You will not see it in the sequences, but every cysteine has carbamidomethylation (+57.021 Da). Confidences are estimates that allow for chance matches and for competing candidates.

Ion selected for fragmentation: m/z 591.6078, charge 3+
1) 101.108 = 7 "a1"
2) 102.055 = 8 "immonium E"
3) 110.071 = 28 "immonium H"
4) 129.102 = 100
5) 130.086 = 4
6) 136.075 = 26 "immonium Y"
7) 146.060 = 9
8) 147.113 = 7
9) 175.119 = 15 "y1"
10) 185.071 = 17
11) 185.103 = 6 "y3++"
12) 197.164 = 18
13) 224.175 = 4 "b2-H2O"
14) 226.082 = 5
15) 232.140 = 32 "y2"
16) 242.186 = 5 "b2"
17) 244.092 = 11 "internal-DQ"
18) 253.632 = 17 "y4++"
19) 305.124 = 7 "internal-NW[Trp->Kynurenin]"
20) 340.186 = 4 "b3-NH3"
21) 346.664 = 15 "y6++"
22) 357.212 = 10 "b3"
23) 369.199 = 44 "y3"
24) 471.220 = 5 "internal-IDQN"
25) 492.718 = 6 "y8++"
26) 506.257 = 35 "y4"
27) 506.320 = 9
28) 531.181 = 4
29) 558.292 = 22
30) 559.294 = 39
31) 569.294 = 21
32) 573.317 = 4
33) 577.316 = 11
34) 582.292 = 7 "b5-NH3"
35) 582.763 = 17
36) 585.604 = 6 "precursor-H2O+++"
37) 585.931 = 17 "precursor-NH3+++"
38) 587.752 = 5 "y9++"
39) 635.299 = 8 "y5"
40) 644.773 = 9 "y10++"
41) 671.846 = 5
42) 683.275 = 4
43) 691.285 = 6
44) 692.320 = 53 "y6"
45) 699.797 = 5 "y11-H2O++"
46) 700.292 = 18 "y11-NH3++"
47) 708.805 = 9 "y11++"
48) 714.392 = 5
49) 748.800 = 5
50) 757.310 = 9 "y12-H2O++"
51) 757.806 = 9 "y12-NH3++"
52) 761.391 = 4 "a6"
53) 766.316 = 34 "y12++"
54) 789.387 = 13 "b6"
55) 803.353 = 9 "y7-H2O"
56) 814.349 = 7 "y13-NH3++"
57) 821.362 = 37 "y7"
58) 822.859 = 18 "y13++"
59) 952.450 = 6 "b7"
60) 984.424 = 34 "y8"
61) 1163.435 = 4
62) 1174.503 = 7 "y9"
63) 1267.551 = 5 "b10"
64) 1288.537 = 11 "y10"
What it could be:
- KIDQNW[Trp->Kynurenin]YEGEHHGR (probable, 90%)
Modified residues: oxidation to kynurenine on W6 | Theoretical neutral mass: 1771.8026 Da | Intensity explained: 66% | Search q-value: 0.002 | Protein's organism: Homo sapiens | Measured neutral mass: 1771.802 Da | Residues whose order the peaks leave open: none

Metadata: The sample analysed here came from Homo sapiens. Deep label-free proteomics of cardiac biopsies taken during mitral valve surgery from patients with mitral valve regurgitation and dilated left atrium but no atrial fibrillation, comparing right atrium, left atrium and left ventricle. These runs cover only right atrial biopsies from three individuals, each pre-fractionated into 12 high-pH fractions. Sample conditions: material: right atrium biopsy; clinical group: mitral valve regurgitation; fraction: 12. The proteins had been digested by trypsin. Instrument: Q Exactive, HCD.